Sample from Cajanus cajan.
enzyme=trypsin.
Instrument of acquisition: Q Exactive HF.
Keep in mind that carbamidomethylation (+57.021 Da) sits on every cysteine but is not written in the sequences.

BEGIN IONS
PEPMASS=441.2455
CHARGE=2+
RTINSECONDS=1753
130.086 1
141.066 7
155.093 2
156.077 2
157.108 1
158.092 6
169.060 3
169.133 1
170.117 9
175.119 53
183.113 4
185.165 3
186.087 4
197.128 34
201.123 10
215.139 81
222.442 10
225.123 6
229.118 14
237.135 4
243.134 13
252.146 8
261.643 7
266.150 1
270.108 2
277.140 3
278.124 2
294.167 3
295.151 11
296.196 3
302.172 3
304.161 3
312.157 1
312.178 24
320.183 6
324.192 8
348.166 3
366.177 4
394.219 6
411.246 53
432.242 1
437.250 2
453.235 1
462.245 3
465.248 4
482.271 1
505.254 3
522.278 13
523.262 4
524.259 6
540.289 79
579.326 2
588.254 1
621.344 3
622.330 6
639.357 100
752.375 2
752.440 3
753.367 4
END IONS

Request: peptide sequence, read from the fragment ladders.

Taking the precursor at m/z 441.2455 with its charge of 2+, we get a neutral mass of 880.476 Da.

Reading from the C-terminal end, the y series starts at water plus a proton (19.018):
y1 175.119: +156.101 = R
y2 312.178: +137.059 = H
y3 411.246: +99.068 = V
y4 540.289: +129.043 = E
y5 639.357: +99.068 = V
y6 752.440: +113.083 = L/I
Difference between MH+ and the last y ion: 129.04 = E

Assigned peptide EIVEVHR, theoretical mass 880.477 Da. The ladders do not distinguish L from I.

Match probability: 0.99
Fragment matches:
157.108  y1-H2O
158.092  y1-NH3
175.119  y1
201.123  int(VE-CO)
215.139  a2
225.123  b2-H2O
229.118  int(VE)
237.135  int(VH)
243.134  b2
261.643  y4-H2O(2+)
294.167  y2-H2O
295.151  y2-NH3
312.178  y2
320.183  y5(2+)
324.192  b3-H2O
348.166  int(EVH-H2O)
366.177  int(EVH)
394.219  y3-NH3
411.246  y3
432.242  parent-H2O(2+)
453.235  b4-H2O
465.248  int(VEVH)
522.278  y4-H2O
523.262  y4-NH3
540.289  y4
621.344  y5-H2O
622.330  y5-NH3
639.357  y5
752.440  y6